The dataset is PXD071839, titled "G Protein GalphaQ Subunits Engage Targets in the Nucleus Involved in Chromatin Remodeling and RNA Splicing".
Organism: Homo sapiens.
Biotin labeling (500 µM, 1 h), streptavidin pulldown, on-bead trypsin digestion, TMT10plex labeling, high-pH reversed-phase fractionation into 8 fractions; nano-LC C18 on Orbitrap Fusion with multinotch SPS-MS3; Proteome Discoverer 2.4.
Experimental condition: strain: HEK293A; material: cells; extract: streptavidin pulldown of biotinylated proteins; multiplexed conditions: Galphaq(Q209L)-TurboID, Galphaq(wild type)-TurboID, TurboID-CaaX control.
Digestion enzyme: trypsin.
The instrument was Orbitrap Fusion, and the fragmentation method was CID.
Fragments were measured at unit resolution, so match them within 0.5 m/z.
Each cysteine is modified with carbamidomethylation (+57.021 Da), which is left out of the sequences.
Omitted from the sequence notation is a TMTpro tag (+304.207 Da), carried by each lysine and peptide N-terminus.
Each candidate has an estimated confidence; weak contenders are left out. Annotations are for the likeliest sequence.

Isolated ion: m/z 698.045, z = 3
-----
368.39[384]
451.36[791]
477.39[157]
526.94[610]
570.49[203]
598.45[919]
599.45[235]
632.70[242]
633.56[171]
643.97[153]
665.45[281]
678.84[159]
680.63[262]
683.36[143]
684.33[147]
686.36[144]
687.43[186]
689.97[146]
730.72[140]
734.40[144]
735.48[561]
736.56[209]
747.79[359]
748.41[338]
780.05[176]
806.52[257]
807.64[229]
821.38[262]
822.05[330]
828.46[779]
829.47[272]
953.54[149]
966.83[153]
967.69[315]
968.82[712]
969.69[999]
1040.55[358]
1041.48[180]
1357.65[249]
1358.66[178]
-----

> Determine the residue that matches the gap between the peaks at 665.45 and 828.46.
The interval measures 163.01 and matches tyrosine (Y), residue mass 163.06.

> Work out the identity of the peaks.
- y3++, 368.39
- y1, 451.36
- y5++, 477.39
- y6++, 526.94
- b8++, 570.49
- y2, 598.45
- y2 isotope, 599.45
- y8++, 632.70
- b9++, 643.97
- b4, 665.45
- y3, 735.48
- y3 isotope, 736.56
- b11++, 747.79
- y10++, 780.05
- y4, 806.52
- b12++, 821.38
- b5, 828.46
- b5 isotope, 829.47
- y5, 953.54
- b7, 1040.55
- b7 isotope, 1041.48
- b10, 1357.65
- b10 isotope, 1358.66

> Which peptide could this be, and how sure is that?
SAAMYPDVFAHFK
Confidence: 0.99

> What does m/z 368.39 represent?
It is y3++ at m/z 368.39: the last 3 residues (HFK), charge 2+.

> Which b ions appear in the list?
b4, b5, b7, b8, b9, b10, b11 and b12.

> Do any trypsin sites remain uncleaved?
No site was missed.